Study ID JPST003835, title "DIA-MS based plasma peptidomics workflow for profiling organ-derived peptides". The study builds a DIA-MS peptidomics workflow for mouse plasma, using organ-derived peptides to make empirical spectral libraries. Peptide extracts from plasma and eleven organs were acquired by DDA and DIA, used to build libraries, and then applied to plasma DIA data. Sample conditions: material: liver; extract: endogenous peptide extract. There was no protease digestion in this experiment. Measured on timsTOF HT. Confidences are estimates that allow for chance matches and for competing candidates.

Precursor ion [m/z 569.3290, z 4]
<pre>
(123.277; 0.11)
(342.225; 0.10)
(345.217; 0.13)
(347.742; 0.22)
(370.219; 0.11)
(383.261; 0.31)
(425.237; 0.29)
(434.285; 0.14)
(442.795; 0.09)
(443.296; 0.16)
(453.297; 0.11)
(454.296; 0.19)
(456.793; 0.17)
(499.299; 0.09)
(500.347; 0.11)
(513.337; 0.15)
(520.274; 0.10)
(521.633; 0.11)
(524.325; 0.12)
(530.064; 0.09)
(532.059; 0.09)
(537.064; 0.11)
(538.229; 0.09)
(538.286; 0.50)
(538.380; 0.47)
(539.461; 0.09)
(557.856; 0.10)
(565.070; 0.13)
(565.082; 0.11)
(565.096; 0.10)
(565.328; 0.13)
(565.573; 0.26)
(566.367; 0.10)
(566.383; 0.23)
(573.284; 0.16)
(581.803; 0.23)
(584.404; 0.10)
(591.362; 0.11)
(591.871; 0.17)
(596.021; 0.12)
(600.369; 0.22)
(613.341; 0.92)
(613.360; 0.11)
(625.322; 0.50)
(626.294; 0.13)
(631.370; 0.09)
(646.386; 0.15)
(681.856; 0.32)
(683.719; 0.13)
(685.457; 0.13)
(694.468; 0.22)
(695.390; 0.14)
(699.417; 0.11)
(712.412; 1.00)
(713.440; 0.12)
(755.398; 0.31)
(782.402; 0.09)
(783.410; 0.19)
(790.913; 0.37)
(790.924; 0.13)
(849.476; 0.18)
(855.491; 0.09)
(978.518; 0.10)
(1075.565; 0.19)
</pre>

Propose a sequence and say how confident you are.
ARPKIKAFLSSPEHVNRPIN
P(correct): 0.99

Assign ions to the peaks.
y6 at 712.412, y5 at 613.341, y9++ at 538.286, y11++ at 625.322, a5 at 538.380, y14++ at 790.913, y12++ at 681.856, y13++ at 755.398, b7++ at 383.261, y7++ at 425.237, b5 at 566.383, y10++ at 581.803, b11++ at 600.369, b6++ at 347.742, b6 at 694.468, y9 at 1075.565, y7 at 849.476, b8++ at 456.793, y10-NH3++ at 573.284, b9++ at 513.337, y6-NH3 at 695.390, p-NH3++++ at 565.070, b11-H2O++ at 591.362, b14+++ at 521.633, b4 at 453.297, int. VNR at 370.219, y8 at 978.518, y14-NH3++ at 782.402, y4 at 499.299

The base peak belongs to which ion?
Assignment for m/z 712.412: y6, i.e. the last 6 residues (VNRPIN), charge 1+.